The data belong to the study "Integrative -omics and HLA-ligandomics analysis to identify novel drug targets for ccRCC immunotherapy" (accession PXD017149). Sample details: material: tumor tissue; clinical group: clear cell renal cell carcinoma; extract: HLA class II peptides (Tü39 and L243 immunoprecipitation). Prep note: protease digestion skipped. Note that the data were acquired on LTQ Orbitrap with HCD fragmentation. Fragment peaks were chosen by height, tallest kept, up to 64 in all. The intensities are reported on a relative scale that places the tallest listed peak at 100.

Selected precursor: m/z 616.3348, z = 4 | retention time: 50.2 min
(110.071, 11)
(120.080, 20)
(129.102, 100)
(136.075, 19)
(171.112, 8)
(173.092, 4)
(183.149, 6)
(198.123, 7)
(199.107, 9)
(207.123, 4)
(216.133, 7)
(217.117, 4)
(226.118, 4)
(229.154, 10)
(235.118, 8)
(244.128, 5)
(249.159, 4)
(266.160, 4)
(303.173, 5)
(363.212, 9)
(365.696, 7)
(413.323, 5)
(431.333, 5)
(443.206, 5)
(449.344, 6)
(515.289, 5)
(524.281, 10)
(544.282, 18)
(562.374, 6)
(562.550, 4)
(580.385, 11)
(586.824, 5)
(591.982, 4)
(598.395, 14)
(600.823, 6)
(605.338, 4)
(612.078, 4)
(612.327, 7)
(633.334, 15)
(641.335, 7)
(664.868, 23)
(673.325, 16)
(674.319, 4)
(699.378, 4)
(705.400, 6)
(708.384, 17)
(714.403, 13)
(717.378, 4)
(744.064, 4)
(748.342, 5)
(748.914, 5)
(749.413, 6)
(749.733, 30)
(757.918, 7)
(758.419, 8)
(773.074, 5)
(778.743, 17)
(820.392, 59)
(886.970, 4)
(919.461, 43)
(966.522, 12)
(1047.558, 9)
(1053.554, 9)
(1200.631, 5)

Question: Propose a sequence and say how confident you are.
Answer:
1. KSPEDLERLLPHKVFEGNRPT (firm)

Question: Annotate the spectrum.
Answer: 820.392 -> y7, 919.461 -> y8, 749.733 -> y19^3, 120.080 -> imm. F, 544.282 -> y5, 708.384 -> b12^2, 778.743 -> y20^3, 673.325 -> y6, 110.071 -> imm. H, 524.281 -> y9^2, 199.107 -> b2-NH3, 1047.558 -> y9, 363.212 -> int. PHK, 235.118 -> int. PH, 216.133 -> b2, 641.335 -> y11^2, 612.327 -> precursor-NH3^4 M+1, 198.123 -> b2-H2O, 515.289 -> b13^3, 207.123 -> int. PH-CO, 717.378 -> y18^3, 217.117 -> y2, 699.378 -> b12-H2O^2, 562.550 -> y19^4, 612.078 -> precursor-NH3^4, 266.160 -> int. HK